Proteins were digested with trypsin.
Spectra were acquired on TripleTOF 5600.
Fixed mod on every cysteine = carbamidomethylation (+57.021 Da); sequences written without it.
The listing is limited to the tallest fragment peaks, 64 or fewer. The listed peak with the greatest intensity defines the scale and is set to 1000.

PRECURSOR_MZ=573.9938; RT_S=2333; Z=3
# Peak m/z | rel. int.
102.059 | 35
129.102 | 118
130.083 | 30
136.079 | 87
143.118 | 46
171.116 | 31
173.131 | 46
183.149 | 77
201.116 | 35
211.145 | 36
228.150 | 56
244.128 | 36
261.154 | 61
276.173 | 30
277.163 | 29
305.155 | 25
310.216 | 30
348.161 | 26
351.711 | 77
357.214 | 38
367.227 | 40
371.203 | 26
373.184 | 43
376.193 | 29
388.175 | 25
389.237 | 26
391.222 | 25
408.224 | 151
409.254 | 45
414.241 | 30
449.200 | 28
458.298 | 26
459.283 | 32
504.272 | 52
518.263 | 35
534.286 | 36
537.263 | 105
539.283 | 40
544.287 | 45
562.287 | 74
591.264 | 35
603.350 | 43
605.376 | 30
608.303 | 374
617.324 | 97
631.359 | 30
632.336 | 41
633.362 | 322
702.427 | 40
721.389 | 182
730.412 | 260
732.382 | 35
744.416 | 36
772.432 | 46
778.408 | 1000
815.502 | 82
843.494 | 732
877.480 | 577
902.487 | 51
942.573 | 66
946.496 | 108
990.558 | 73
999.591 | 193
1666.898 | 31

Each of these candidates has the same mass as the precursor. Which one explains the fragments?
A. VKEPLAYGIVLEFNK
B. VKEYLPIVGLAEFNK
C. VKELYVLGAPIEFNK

The answer is B. Counting the matched b and y ions gives 5 for A, 14 for B and 6 for C.

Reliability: 0.99
Assignments:
m/z 261.154: y2
m/z 408.224: y3
m/z 537.263: y4
m/z 608.303: y5
m/z 721.389: y6
m/z 778.408: y7
m/z 877.480: y8
m/z 990.558: y9
m/z 357.214: b3
m/z 633.362: b5
m/z 730.412: b6
m/z 843.494: b7
m/z 942.573: b8
m/z 999.591: b9
m/z 129.102: y1-H2O
m/z 244.128: y2-NH3
m/z 211.145: b2-NH3
m/z 815.502: a7
m/z 136.079: Imm-Y